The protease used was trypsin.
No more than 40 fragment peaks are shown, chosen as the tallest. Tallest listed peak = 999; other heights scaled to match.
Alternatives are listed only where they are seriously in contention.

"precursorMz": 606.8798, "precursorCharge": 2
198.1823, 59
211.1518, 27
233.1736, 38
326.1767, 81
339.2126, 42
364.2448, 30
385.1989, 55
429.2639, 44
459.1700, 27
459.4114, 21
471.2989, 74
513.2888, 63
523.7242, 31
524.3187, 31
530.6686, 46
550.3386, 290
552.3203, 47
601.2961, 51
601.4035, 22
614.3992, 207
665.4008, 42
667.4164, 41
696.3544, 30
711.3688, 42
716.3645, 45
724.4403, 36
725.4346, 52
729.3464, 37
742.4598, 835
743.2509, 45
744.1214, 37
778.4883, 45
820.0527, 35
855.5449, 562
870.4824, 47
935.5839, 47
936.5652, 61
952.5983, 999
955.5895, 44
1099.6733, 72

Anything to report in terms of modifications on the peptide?
No.

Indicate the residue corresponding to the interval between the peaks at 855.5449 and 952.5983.
The gap equals 97.0534 and corresponds to proline (P), which has a residue mass of 97.0528.

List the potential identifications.
IFPLQNVLIR
Confidence: 0.99

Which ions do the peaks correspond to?
b4+ 471.2989, y9++ 550.3386, PLQNV internal 552.3203, y5+ 614.3992, PLQNVL internal 665.4008, y6-NH3+ 725.4346, y6+ 742.4598, y7+ 855.5449, y8+ 952.5983, y9+ 1099.6733

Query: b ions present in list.
b4.

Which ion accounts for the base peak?
m/z 952.5983: y8+, the last 8 residues (PLQNVLIR), charge 1+.